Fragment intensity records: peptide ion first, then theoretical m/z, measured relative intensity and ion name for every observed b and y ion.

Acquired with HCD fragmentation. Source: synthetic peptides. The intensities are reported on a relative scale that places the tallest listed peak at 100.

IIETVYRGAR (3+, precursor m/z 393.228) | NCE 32
175.119(36) "y1"
227.175(5) "b2"
246.156(4) "y2"
303.178(12) "y3"
311.675(4) "y5^2+"
361.209(2) "y6^2+"
411.733(31) "y7^2+"
476.254(100) "y8^2+"
502.282(2) "b9^2+"
532.796(75) "y9^2+"
622.342(3) "y5"
822.458(2) "y7"

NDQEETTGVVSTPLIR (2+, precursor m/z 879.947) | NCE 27
175.119(13) "y1"
230.077(9) "b2"
288.203(4) "y2"
358.136(29) "b3"
401.287(1) "y3"
487.178(30) "b4"
498.340(60) "y4"
599.388(25) "y5"
616.221(17) "b5"
686.420(75) "y6"
717.269(10) "b6"
765.412(3) "y14^2+"
785.488(100) "y7"
818.316(5) "b7"
875.338(6) "b8"
884.556(22) "y8"
941.578(83) "y9"
974.406(13) "b9"
1042.625(53) "y10"
1073.475(7) "b10"
1143.673(52) "y11"
1160.507(2) "b11"
1272.716(34) "y12"
1401.758(23) "y13"
1529.817(1) "y14"

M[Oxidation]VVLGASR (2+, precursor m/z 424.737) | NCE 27
175.119(3) "y1"
247.111(30) "b2"
262.151(2) "y2"
333.188(4) "y3"
346.180(40) "b3"
390.210(49) "y4"
459.264(2) "b4"
503.294(75) "y5"
602.362(100) "y6"
701.430(9) "y7"

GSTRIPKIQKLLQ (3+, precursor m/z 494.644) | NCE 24
145.061(3) "b2"
147.076(72) "y1"
258.150(2) "b5^2+"
260.160(12) "y2"
306.677(10) "b6^2+"
370.724(10) "b7^2+"
371.745(30) "y6^2+"
373.245(1) "y3"
402.210(5) "b4"
427.266(28) "b8^2+"
484.319(13) "y8^2+"
491.296(5) "b9^2+"
501.340(10) "y4"
515.294(28) "b5"
540.861(2) "y9^2+"
555.343(13) "b10^2+"
611.885(27) "b11^2+"
618.911(1) "y10^2+"
629.398(26) "y5"
668.427(100) "b12^2+"
669.435(20) "y11^2+"
740.441(24) "b7"
742.482(17) "y6"
870.577(2) "y7"

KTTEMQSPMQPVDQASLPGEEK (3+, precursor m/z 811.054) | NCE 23
147.113(1) "y1"
230.150(1) "b2"
276.155(5) "y2"
331.198(1) "b3"
403.689(2) "b7^2+"
452.216(9) "b8^2+"
460.240(5) "b4"
462.219(3) "y4"
479.746(6) "y9^2+"
517.736(5) "b9^2+"
537.259(3) "y10^2+"
559.272(69) "y5"
581.765(27) "b10^2+"
591.281(6) "b5"
630.292(12) "b11^2+"
635.320(100) "y12^2+"
672.356(12) "y6"
679.826(11) "b12^2+"
699.349(9) "y13^2+"
719.339(15) "b6"
737.339(7) "b13^2+"
759.388(41) "y7"
801.369(10) "b14^2+"
806.371(32) "b7"
813.396(18) "y15^2+"
830.425(27) "y8"
836.887(18) "b15^2+"
856.912(7) "y16^2+"
880.403(4) "b16^2+"
903.424(2) "b8"
936.945(5) "b17^2+"
958.484(14) "y9"
986.461(1) "y18^2+"
1034.464(25) "b9"
1073.511(44) "y10"
1162.523(65) "b10"
1172.579(7) "y11"
1269.632(59) "y12"
1358.644(5) "b12"
1397.691(1) "y13"
1473.671(3) "b13"

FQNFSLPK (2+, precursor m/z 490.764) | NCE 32
147.113(31) "y1"
244.166(100) "y2"
276.134(29) "b2"
357.250(7) "y3"
390.177(7) "b3"
417.229(6) "y7^2+"
444.282(12) "y4"
591.350(13) "y5"
705.393(67) "y6"
833.452(17) "y7"

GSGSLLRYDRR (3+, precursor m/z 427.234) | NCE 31
145.061(42) "b2"
166.114(55) "y2^2+"
175.119(63) "y1"
289.114(3) "b4"
331.220(18) "y2"
383.209(4) "y5^2+"
439.751(13) "y6^2+"
496.293(18) "y7^2+"
539.809(31) "y8^2+"
553.291(6) "b10^2+"
568.320(100) "y9^2+"
611.836(6) "y10^2+"
949.474(10) "b9"

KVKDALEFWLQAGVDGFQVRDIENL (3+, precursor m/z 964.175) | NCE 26
132.102(25) "y1"
246.145(38) "y2"
375.187(25) "y3"
559.306(25) "b9^2+"
615.848(50) "b10^2+"
679.877(75) "b11^2+"
715.396(88) "b12^2+"
743.906(50) "b13^2+"
759.400(50) "y6"
784.456(50) "b7"
793.440(88) "b14^2+"
850.954(88) "b15^2+"
858.468(38) "y7"
931.525(38) "b8"
986.527(38) "y8"
1117.604(50) "b9"
1190.616(38) "y10"
1202.126(38) "b21^2+"
1230.688(38) "b10"
1258.668(38) "b22^2+"
1305.643(100) "y11"
1323.190(50) "b23^2+"
1461.733(50) "y13"

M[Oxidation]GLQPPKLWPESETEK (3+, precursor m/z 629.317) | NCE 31
147.113(15) "y1"
205.064(30) "b2"
276.155(5) "y2"
318.148(46) "b3"
377.203(11) "y3"
410.190(21) "y7^2+"
441.249(2) "b8^2+"
446.207(12) "b4"
503.230(2) "y8^2+"
506.246(3) "y4"
543.260(2) "b5"
593.278(16) "y5"
623.819(3) "y10^2+"
640.312(2) "b6"
672.346(14) "y11^2+"
720.872(100) "y12^2+"
722.320(10) "y6"
768.407(2) "b7"
784.901(2) "y13^2+"
819.373(99) "y7"
869.954(5) "y15^2+"
881.491(8) "b8"
1005.452(21) "y8"
1067.571(2) "b9"
1118.536(9) "y9"
1246.631(2) "y10"
1343.684(8) "y11"
1440.737(3) "y12"

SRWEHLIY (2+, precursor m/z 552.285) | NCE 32
182.081(9) "y1"
244.140(4) "b2"
295.165(7) "y2"
348.664(100) "b5^2+"
405.206(17) "b6^2+"
430.220(3) "b3"
461.748(1) "b7^2+"
559.262(45) "b4"

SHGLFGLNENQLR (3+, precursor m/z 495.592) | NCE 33
175.119(34) "y1"
225.098(25) "b2"
282.120(27) "b3"
288.203(23) "y2"
300.150(3) "b6^2+"
330.177(1) "y5^2+"
356.692(1) "b7^2+"
387.199(2) "y6^2+"
395.204(21) "b4"
416.262(25) "y3"
478.235(4) "b9^2+"
530.305(61) "y4"
542.272(14) "b5"
599.294(100) "b6"
659.347(45) "y5"
712.378(25) "b7"
773.390(58) "y6"
826.421(9) "b8"
943.496(1) "y8"
955.463(2) "b9"

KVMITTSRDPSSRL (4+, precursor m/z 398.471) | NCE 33
132.102(14) "y1"
228.171(8) "b2"
280.164(3) "y5^2+"
287.175(3) "b5^2+"
288.203(3) "y2"
359.211(30) "b3"
375.235(14) "y3"
415.728(3) "y7^2+"
435.227(2) "b12^3+"
459.244(54) "y8^2+"
462.267(8) "y4"
472.295(22) "b4"
488.261(3) "y13^3+"
509.767(100) "y9^2+"
516.779(2) "b9^2+"
559.320(54) "y5"
560.291(39) "y10^2+"
573.343(1) "b5"
616.833(3) "y11^2+"
674.347(6) "y6"